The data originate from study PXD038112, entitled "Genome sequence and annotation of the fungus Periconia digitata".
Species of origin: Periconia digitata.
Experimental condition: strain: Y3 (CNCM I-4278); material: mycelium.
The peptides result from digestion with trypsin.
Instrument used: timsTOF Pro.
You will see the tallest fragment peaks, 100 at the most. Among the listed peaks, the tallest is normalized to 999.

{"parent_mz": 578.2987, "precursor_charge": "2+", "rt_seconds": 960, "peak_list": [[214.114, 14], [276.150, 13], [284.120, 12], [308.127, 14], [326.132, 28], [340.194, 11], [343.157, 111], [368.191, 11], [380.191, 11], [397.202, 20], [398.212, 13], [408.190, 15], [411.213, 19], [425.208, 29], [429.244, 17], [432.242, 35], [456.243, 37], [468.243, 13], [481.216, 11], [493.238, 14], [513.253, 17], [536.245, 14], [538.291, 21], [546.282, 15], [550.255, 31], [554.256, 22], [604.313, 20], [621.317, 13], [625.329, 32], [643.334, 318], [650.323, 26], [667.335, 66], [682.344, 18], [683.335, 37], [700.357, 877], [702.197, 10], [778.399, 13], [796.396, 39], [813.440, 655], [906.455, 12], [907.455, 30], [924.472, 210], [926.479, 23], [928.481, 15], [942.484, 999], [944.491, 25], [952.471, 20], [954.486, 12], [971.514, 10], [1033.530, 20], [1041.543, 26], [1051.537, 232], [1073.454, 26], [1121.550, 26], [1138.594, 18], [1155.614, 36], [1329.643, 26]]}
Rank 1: NVELGPNGVEK [confident, 99%]
Modified residues: none
Formula: C49H82N14O18
Monoisotopic mass: 1154.5932 Da
Precursor error: -8.9 ppm
Cleavages seen: 8 of 10
From protein: Malate dehydrogenase (PDIGIT_LOCUS4248, A0A9W4UA77)
Location: 292-302
Organism: Periconia digitata
Neutral mass: 1154.583 Da
Specificity: one end was not made by the enzyme
Order not shown by the fragments: G8-V9, E10-K11
Fragment ions: 214.11 b(2); 276.15 y(2); 326.13 b(3)-NH3; 343.16 b(3); 368.19 internal PNGV; 397.20 internal ELGP; 398.21 y(8)-H2O 2+; 432.24 y(4); 456.24 b(4); 546.28 y(5); 625.33 y(6)-H2O; 643.33 y(6); 682.34 y(7)-H2O; 683.34 y(7)-NH3; 700.36 y(7); 813.44 y(8); 924.47 y(9)-H2O; 942.48 y(9); 1041.54 y(10)